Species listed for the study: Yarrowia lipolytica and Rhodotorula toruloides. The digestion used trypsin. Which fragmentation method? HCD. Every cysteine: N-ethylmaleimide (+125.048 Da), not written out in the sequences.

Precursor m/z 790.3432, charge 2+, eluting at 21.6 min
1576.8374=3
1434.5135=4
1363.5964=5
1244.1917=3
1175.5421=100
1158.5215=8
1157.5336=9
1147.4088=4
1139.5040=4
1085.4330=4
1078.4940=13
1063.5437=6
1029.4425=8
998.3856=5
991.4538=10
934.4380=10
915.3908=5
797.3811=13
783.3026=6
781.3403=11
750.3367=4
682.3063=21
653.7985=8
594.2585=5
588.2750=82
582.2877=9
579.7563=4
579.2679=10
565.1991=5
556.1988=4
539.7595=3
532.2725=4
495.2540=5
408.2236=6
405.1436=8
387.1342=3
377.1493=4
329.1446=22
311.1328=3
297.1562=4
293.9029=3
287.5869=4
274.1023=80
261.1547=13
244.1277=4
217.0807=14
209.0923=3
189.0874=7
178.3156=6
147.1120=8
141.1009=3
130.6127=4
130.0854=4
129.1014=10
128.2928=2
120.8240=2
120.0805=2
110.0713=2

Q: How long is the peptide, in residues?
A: 15 residues.

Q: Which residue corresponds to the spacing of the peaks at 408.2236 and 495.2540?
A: Gap 87.0304: serine (S), residue mass 87.0320.

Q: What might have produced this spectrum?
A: SEGMPSGHSQSSFNK [99%]

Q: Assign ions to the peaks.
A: y(11) = 1175.5421 | y(11)++ = 588.2750 | b(3) = 274.1023 | y(13)++ = 682.3063 | b(2) = 217.0807 | y(2) = 261.1547 | y(10) = 1078.4940 | y(7) = 797.3811 | precursor-H2O++ = 781.3403 | y(8) = 934.4380 | y(1)-H2O = 129.1014 | y(11)-H2O++ = 579.2679 | y(9) = 991.4538 | y(11)-H2O = 1157.5336 | y(5) = 582.2877 | y(11)-NH3 = 1158.5215 | y(12)++ = 653.7985 | b(4) = 405.1436 | y(1) = 147.1120 | a(2) = 189.0874 | y(3) = 408.2236 | b(8) = 783.3026 | y(13) = 1363.5964 | b(10) = 998.3856 | y(4) = 495.2540 | internal PSGHSQ = 594.2585 | a(4) = 377.1493 | b(11) = 1085.4330 | y(11)-NH3++ = 579.7563 | y(2)-NH3 = 244.1277 | y(1)-NH3 = 130.0854 | b(4)-H2O = 387.1342 | y(10)++ = 539.7595 | F immonium = 120.0805 | H immonium = 110.0713